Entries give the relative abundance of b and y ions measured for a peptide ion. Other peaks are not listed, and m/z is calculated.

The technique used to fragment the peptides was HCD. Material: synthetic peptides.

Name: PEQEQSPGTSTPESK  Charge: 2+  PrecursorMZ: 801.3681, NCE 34
227.103 [0.459] "b2" / 234.145 [0.365] "y2" / 355.161 [0.367] "b3" / 460.240 [0.820] "y4" / 484.204 [0.285] "b4"
561.288 [0.122] "y5" / 612.262 [0.110] "b5" / 648.320 [0.109] "y6" / 699.294 [0.172] "b6" / 749.368 [0.061] "y7"
806.389 [0.097] "y8" / 903.442 [1.000] "y9" / 990.474 [0.383] "y10" / 1118.532 [0.192] "y11" / 1247.575 [0.211] "y12"
1504.676 [0.077] "y14"

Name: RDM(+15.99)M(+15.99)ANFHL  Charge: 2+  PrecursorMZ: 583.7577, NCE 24
132.102 [0.011] "y1" / 269.161 [0.251] "y2" / 272.135 [0.042] "b2" / 376.147 [0.037] "b6 2+" / 416.229 [0.049] "y3"
449.681 [0.032] "b7 2+" / 518.210 [1.000] "b8 2+" / 530.272 [0.019] "y4" / 637.243 [0.020] "b5" / 751.286 [0.124] "b6"
895.380 [0.024] "y7" / 898.355 [0.490] "b7"

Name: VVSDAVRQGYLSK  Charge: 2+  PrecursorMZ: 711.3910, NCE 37
147.113 [0.345] "y1" / 199.144 [0.367] "b2" / 234.145 [0.640] "y2" / 347.229 [0.101] "y3" / 511.293 [0.085] "y9 2+"
661.857 [0.158] "y12 2+" / 912.490 [0.153] "b9" / 1021.579 [0.172] "y9" / 1075.553 [0.283] "b10" / 1136.606 [0.193] "y10"
1188.637 [0.237] "b11" / 1223.638 [1.000] "y11" / 1322.706 [0.078] "y12"

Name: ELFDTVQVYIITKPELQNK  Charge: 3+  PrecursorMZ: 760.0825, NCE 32
147.113 [0.057] "y1" / 243.134 [0.620] "b2" / 261.156 [0.228] "y2" / 364.701 [0.018] "y6 2+" / 389.214 [0.084] "y3"
390.202 [0.030] "b3" / 428.748 [0.026] "y7 2+" / 479.272 [0.038] "y8 2+" / 502.298 [0.153] "y4" / 505.229 [0.016] "b4"
535.814 [0.102] "y9 2+" / 592.356 [0.096] "y10 2+" / 606.277 [0.020] "b5" / 631.341 [0.029] "y5" / 673.888 [0.253] "y11 2+"
723.422 [0.201] "y12 2+" / 728.394 [1.000] "y6" / 787.451 [0.417] "y13 2+" / 836.985 [0.187] "y14 2+" / 856.489 [0.258] "y7"
887.509 [0.174] "y15 2+" / 932.472 [0.030] "b8" / 945.023 [0.195] "y16 2+" / 945.517 [0.197] "b16 2+" / 957.536 [0.539] "y8"
1009.546 [0.025] "b17 2+" / 1018.557 [0.176] "y17 2+" / 1070.620 [0.520] "y9" / 1183.704 [0.327] "y10" / 1346.768 [0.450] "y11"
1445.836 [0.157] "y12" / 1573.895 [0.053] "y13" / 1776.942 [0.008] "b15"

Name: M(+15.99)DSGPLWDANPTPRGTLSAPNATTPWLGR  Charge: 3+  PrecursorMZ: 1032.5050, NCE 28
175.119 [0.056] "y1" / 232.140 [0.072] "y2" / 263.070 [0.420] "b2" / 314.682 [0.024] "y5 2+" / 345.224 [0.041] "y3"
350.102 [0.139] "b3" / 407.123 [0.064] "b4" / 504.176 [0.027] "b5" / 556.796 [0.094] "y10 2+" / 617.260 [0.113] "b6"
628.357 [0.170] "y5" / 729.404 [0.076] "y6" / 803.339 [0.093] "b7" / 830.452 [0.108] "y7" / 849.458 [0.025] "y16 2+"
897.984 [0.291] "y17 2+" / 901.489 [0.065] "y8" / 918.366 [0.054] "b8" / 948.508 [0.054] "y18 2+" / 997.034 [1.000] "y19 2+"
1015.532 [0.058] "y9" / 1054.056 [0.449] "y20 2+" / 1089.574 [0.666] "y21 2+" / 1103.446 [0.036] "b10" / 1112.585 [0.410] "y10"
1147.088 [0.980] "y22 2+" / 1183.622 [0.059] "y11" / 1240.127 [0.800] "y23 2+" / 1270.654 [0.109] "y12" / 1296.670 [0.101] "y24 2+"
1301.547 [0.027] "b12" / 1345.196 [0.327] "y25 2+" / 1373.707 [0.289] "y26 2+" / 1383.738 [0.051] "y13" / 1417.223 [0.172] "y27 2+"
1474.736 [0.048] "y28 2+"

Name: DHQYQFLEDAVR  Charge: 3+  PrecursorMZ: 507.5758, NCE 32
175.119 [0.251] "y1" / 253.093 [0.190] "b2" / 274.187 [0.063] "y2" / 336.640 [0.075] "b5 2+" / 345.224 [0.345] "y3"
381.152 [0.320] "b3" / 410.175 [0.031] "b6 2+" / 460.251 [0.419] "y4" / 544.215 [0.245] "b4" / 589.294 [1.000] "y5"
672.274 [0.452] "b5" / 702.378 [0.365] "y6" / 819.342 [0.312] "b6" / 849.446 [0.181] "y7" / 932.426 [0.022] "b7"

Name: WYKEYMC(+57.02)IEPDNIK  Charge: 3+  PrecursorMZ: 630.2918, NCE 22
147.113 [0.027] "y1" / 260.197 [0.032] "y2" / 293.663 [0.100] "y5 2+" / 350.150 [0.063] "b2" / 358.185 [0.029] "y6 2+"
374.240 [0.025] "y3" / 385.679 [0.005] "b5 2+" / 414.727 [0.042] "y7 2+" / 451.199 [0.051] "b6 2+" / 478.245 [0.009] "b3"
489.267 [0.015] "y4" / 494.742 [0.153] "y8 2+" / 531.215 [0.330] "b7 2+" / 560.262 [0.046] "y9 2+" / 586.320 [1.000] "y5"
587.757 [0.139] "b8 2+" / 607.287 [0.025] "b4" / 641.794 [0.006] "y10 2+" / 652.278 [0.257] "b9 2+" / 706.315 [0.006] "y11 2+"
715.362 [0.595] "y6" / 770.351 [0.335] "b5" / 770.363 [0.335] "y12 2+" / 828.446 [0.326] "y7" / 851.894 [0.215] "y13 2+"
871.881 [0.009] "b13 2+" / 901.391 [0.134] "b6" / 988.477 [0.148] "y8" / 1061.422 [0.172] "b7" / 1174.506 [0.063] "b8"
1303.549 [0.028] "b9"

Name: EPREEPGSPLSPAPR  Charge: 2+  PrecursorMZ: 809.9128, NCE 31
175.119 [0.008] "y1" / 272.172 [0.011] "y2" / 383.204 [0.007] "b3" / 440.262 [0.016] "y4" / 512.246 [0.029] "b4"
527.294 [0.008] "y5" / 590.286 [0.003] "b11 2+" / 641.289 [0.030] "b5" / 696.865 [0.032] "y13 2+" / 737.430 [0.021] "y7"
745.392 [1.000] "y14 2+" / 824.462 [0.009] "y8" / 881.484 [0.005] "y9" / 882.395 [0.004] "b8" / 978.537 [0.090] "y10"
1092.532 [0.004] "b10" / 1107.579 [0.012] "y11" / 1179.564 [0.009] "b11" / 1236.622 [0.016] "y12" / 1347.654 [0.008] "b13"

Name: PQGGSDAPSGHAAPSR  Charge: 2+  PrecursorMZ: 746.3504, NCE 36
226.119 [0.410] "b2" / 283.140 [0.087] "b3" / 359.204 [0.388] "y3" / 430.241 [0.208] "y4" / 440.225 [0.078] "y9 2+"
501.278 [0.201] "y5" / 542.221 [0.169] "b6" / 638.337 [0.084] "y6" / 695.358 [0.071] "y7" / 782.390 [0.069] "y8"
879.443 [1.000] "y9" / 950.480 [0.683] "y10" / 991.423 [0.054] "b11" / 1065.507 [0.171] "y11" / 1152.539 [0.058] "y12"
1209.561 [0.072] "y13" / 1266.582 [0.744] "y14"

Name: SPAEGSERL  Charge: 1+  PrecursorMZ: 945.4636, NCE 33
185.092 [0.171] "b2" / 256.129 [0.280] "b3" / 288.203 [0.360] "y2" / 385.172 [0.239] "b4" / 442.193 [0.199] "b5"
561.299 [1.000] "y5" / 761.379 [0.169] "y7" / 814.369 [0.290] "b8"

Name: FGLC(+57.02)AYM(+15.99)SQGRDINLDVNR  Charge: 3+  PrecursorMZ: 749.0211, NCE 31
175.119 [0.096] "y1" / 205.097 [0.466] "b2" / 289.162 [0.024] "y2" / 318.181 [0.155] "b3" / 388.230 [0.471] "y3"
478.212 [0.060] "b4" / 503.257 [0.074] "y4" / 549.249 [0.019] "b5" / 586.313 [0.159] "y10 2+" / 616.341 [0.036] "y5"
644.284 [0.028] "b11 2+" / 650.342 [0.085] "y11 2+" / 693.858 [0.347] "y12 2+" / 730.384 [0.146] "y6" / 767.376 [0.298] "y13 2+"
843.468 [0.127] "y7" / 848.907 [0.690] "y14 2+" / 884.426 [0.998] "y15 2+" / 958.495 [0.031] "y8" / 964.441 [1.000] "y16 2+"
1020.983 [0.120] "y17 2+" / 1049.494 [0.301] "y18 2+"

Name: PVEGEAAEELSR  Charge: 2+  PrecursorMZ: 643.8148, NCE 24
175.119 [0.096] "y1" / 197.128 [0.893] "b2" / 262.151 [0.073] "y2" / 326.171 [0.448] "b3" / 375.235 [0.061] "y3"
383.193 [0.184] "b4" / 481.233 [0.040] "y9 2+" / 504.278 [0.109] "y4" / 512.235 [0.311] "b5" / 545.754 [0.041] "y10 2+"
583.272 [0.175] "b6" / 595.288 [0.060] "y11 2+" / 633.320 [0.192] "y5" / 654.309 [0.062] "b7" / 704.357 [0.280] "y6"
775.394 [0.405] "y7" / 783.352 [0.071] "b8" / 904.437 [0.098] "y8" / 961.458 [0.497] "y9" / 1090.501 [1.000] "y10"
1189.570 [0.162] "y11"

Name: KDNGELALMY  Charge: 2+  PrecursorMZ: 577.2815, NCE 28
182.081 [1.000] "y1" / 244.129 [0.015] "b2" / 313.122 [0.494] "y2" / 364.682 [0.024] "b7 2+" / 421.224 [0.023] "b8 2+"
426.206 [0.031] "y3" / 497.243 [0.023] "y4" / 657.320 [0.033] "b6" / 728.357 [0.166] "b7" / 841.441 [0.433] "b8"
972.482 [0.241] "b9"

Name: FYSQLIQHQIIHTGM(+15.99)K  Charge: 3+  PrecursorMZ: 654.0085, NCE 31
147.113 [0.090] "y1" / 294.148 [0.020] "y2" / 311.139 [0.326] "b2" / 351.170 [0.089] "y3" / 398.171 [0.072] "b3"
452.217 [0.135] "y4" / 526.230 [0.024] "b4" / 540.785 [0.098] "y9 2+" / 589.276 [0.231] "y5" / 604.814 [0.058] "y10 2+"
639.314 [0.021] "b5" / 661.356 [0.181] "y11 2+" / 702.360 [0.147] "y6" / 717.898 [0.211] "y12 2+" / 752.398 [0.020] "b6"
781.927 [0.063] "y13 2+" / 815.444 [0.074] "y7" / 825.443 [1.000] "y14 2+" / 906.975 [0.192] "y15 2+" / 943.503 [0.082] "y8"
1080.562 [0.155] "y9" / 1208.620 [0.064] "y10"